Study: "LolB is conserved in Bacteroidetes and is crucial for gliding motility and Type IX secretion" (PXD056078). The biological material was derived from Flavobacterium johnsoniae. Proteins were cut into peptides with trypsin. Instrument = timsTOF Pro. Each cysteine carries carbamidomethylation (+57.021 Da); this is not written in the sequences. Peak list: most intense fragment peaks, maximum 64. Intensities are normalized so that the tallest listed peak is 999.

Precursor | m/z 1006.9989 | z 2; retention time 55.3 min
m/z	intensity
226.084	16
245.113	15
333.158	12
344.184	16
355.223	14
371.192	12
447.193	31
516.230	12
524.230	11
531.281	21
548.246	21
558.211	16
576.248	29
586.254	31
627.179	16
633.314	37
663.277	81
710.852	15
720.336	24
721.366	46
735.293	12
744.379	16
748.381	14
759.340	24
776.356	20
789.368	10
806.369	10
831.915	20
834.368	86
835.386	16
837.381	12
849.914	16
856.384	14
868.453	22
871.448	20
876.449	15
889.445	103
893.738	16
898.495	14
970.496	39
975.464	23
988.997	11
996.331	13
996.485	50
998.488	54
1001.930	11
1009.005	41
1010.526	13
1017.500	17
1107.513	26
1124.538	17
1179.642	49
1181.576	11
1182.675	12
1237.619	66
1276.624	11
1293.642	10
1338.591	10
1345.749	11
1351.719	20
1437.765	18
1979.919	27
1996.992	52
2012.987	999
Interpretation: FNANESLIQYIDTEIDK
Reliability: tentative
Could also be: FNANESLIQYIDTELDK (tentative)
Precursor neutral mass: 2011.983 Da
Ions assigned (top candidate):
226.084	16	unassigned
245.113	15	y2-NH3
333.158	12	b3
344.184	16	int. TEI
355.223	14	unassigned
371.192	12	unassigned
447.193	31	b4
516.230	12	unassigned
524.230	11	unassigned
531.281	21	unassigned
548.246	21	a5
558.211	16	unassigned
576.248	29	b5
586.254	31	unassigned
627.179	16	unassigned
633.314	37	unassigned
663.277	81	b6
710.852	15	y12-NH3²⁺
720.336	24	y6
721.366	46	unassigned
735.293	12	unassigned
744.379	16	unassigned
748.381	14	unassigned
759.340	24	b7-NH3
776.356	20	b7
789.368	10	unassigned
806.369	10	unassigned
831.915	20	y14-H2O²⁺
834.368	86	unassigned
835.386	16	unassigned
837.381	12	unassigned
849.914	16	unassigned
856.384	14	unassigned
868.453	22	unassigned
871.448	20	b8-H2O
876.449	15	y15²⁺
889.445	103	b8
893.738	16	unassigned
898.495	14	unassigned
970.496	39	unassigned
975.464	23	unassigned
988.997	11	unassigned
996.331	13	unassigned
996.485	50	y8
998.488	54	p-NH3²⁺
1001.930	11	unassigned
1009.005	41	unassigned
1010.526	13	unassigned
1017.500	17	b9
1107.513	26	y9-NH3
1124.538	17	y9
1179.642	49	unassigned
1181.576	11	unassigned
1182.675	12	unassigned
1237.619	66	y10
1276.624	11	b11-NH3
1293.642	10	b11
1338.591	10	unassigned
1345.749	11	unassigned
1351.719	20	unassigned
1437.765	18	y12
1979.919	27	unassigned
1996.992	52	unassigned
2012.987	999	p